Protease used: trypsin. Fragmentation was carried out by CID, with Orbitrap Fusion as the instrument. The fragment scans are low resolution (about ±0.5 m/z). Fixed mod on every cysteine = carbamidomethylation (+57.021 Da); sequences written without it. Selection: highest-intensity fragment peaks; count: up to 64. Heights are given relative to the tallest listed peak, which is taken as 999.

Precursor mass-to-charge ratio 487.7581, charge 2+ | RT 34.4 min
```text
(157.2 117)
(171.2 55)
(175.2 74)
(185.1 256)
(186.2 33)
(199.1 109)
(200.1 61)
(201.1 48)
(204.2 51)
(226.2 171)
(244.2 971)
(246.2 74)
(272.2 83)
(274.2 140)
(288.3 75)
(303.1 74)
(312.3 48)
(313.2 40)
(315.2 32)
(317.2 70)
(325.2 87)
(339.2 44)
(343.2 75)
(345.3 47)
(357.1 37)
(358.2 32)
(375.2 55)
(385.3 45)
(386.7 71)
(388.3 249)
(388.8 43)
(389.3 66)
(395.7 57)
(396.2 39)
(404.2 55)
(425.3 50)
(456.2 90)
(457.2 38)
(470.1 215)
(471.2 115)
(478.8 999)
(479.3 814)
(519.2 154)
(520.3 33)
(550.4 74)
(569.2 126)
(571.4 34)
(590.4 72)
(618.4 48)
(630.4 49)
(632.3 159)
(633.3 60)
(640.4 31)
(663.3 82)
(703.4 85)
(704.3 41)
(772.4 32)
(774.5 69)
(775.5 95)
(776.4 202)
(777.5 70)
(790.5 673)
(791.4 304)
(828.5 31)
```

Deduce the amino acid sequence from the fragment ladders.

For the precursor at m/z 487.7581 in charge state 2+, the neutral mass is 973.502 Da.

Reading from the C-terminal end, the y series starts at water plus a proton (19.018):
y2 204.2: +185.2 = possibly A + N, or G + K/Q (order not shown)
y4 404.2: +200.0 = possibly A + E, or L/I + S, or T + V (order not shown)
y5 519.2: +115.0 = D
y6 632.3: +113.1 = L/I
y7 703.4: +71.1 = A
y8 790.5: +87.1 = S
Going from the last y ion to the whole peptide (MH+): 184.0 = possibly A + L/I, or P + S (order not shown)

b series, read from the N-terminus, beginning at a proton (1.007):
b2 185.1: +184.1 = possibly A + L/I, or P + S (order not shown)
b3 272.2: +87.1 = S
b4 343.2: +71.0 = A
b5 456.2: +113.0 = L/I
b6 571.4: +115.2 = D
b 828.5: +257.1 = possibly A + W, or C(+57.02) + P, or E + K/Q, or R + T (order not shown)
How far from the last b ion to MH+ minus water? 128.0 = K/Q

The complement of y 204.2 lies 57.2 from b 828.5: G

Combined: <184.1>SALD<200.0>G(K/Q). These steps give only the mass of each gap. Read L as L or I.

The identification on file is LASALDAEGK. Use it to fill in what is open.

- LA: calculated 184.121, observed 184.1
- AE: calculated 200.080, observed 200.0
Its calculated mass is 973.508 Da, and the precursor gives 973.502.

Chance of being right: 0.99
Fragment ions: 157.2 [a2+], 185.1 [b2+], 204.2 [y2+], 244.2 [a3+], 272.2 [b3+], 325.2 [b4-H2O+], 343.2 [b4+], 404.2 [y4+], 456.2 [b5+], 457.2 [b5+ iso1], 478.8 [prec-H2O++], 519.2 [y5+], 520.3 [y5+ iso1], 571.4 [b6+], 632.3 [y6+], 633.3 [y6+ iso1], 703.4 [y7+], 704.3 [y7+ iso1], 772.4 [y8-H2O+], 790.5 [y8+], 791.4 [y8+ iso1], 828.5 [b9+]